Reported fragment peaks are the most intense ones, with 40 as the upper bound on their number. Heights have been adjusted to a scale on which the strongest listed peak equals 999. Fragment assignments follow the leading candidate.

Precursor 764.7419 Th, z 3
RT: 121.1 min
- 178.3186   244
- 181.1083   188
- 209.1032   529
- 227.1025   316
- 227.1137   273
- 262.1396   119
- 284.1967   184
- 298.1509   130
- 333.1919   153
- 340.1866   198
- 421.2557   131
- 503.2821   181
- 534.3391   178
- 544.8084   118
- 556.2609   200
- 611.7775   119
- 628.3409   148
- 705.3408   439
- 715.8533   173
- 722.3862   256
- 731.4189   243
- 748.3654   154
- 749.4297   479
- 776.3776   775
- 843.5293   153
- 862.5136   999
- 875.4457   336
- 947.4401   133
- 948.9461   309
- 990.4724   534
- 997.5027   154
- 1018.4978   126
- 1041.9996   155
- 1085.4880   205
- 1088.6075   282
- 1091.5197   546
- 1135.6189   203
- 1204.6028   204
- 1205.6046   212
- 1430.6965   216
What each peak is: [(262.1396, "y2 +DK"), (503.2821, "y4 +LQ"), (705.3408, "y6 +SD"), (776.3776, "y7 +A"), (875.4457, "y8 +V"), (990.4724, "y9 +D"), (1091.5197, "y10 +T"), (1204.6028, "y11 +L"), (1430.6965, "y13 +PE"), (715.8533, "y13++"), (421.2557, "b4"), (534.3391, "b5 +L"), (749.4297, "b7 +SQ"), (862.5136, "b8 +L"), (1088.6075, "b10 +PE"), (544.8084, "b10++"), (731.4189, "b7-H2O"), (181.1083, "int(HA-CO)"), (209.1032, "int(HA)"), (227.1025, "int(PE)"), (340.1866, "int(LPE)"), (556.2609, "int(PELTD)"), (1205.6046, "y11 M+1")]
Sequence: LVHALSQLPELTDVASDLQDK
Match confidence: 0.99
Competing matches: none found
Modified residues: none
Molecular formula: C100H166N26O35
Mass error: +1.3 ppm
Matched intensity: 71%
Bonds covered: 12 of 20
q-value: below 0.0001
Measured neutral mass: 2291.204 Da
Residues the ladder does not order: L1-A4, S6-Q7, P9-E10, S16-D17, L18-Q19, D20-K21

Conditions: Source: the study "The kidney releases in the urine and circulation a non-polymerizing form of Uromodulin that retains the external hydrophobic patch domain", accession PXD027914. The proteins had been digested by trypsin. Fragmentation mode: HCD.